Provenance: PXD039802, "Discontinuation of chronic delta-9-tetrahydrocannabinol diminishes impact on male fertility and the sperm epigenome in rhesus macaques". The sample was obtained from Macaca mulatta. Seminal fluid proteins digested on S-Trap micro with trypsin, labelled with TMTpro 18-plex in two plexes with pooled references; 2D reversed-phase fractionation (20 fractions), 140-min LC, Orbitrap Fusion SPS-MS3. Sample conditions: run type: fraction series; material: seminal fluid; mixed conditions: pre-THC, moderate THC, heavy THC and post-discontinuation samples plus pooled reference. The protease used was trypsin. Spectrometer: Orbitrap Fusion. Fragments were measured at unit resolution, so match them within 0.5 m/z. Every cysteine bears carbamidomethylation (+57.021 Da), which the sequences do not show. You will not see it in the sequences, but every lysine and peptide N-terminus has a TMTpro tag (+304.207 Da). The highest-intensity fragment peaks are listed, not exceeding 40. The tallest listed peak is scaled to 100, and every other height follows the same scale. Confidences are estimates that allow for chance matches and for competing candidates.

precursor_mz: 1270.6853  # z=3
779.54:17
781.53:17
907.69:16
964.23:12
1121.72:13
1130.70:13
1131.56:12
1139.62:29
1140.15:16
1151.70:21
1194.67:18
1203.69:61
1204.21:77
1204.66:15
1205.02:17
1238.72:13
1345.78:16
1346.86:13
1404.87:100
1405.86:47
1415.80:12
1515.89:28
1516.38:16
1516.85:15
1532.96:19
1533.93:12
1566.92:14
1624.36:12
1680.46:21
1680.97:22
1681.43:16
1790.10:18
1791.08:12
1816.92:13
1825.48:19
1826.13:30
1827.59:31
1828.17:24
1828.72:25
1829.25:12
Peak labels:
  779.54 y4
  907.69 y5
  1121.72 y7
  1404.87 y10
  1532.96 y11
  1790.10 y14
  964.23 y15²⁺
  781.53 b4
  1151.70 b8
  1238.72 b9
  1566.92 b12
  1139.62 b19²⁺
  1203.69 b20²⁺
  1516.38 b26²⁺
  1130.70 b19-H2O²⁺
  1194.67 b20-H2O²⁺
  1405.86 y10 iso1
  1533.93 y11 iso1
  1791.08 y14 iso1
Proposed peptide: FSLESLGISSLQTSEHGTVQPGETIQSQIK (0.90)
PTMs: only the fixed ones | Molecular formula: C154[13C]14H275N39[15N]4O56 | Calculated mass: 3809.0344 Da | Explained intensity: 51% | Backbone bonds with an ion: 11 of 29 | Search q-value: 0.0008 | Stretches of unproven order: F1-E4, S5-I8, S10-Q12, T13-E15, G17-V19, P21-E23, T24-I25, S27-K30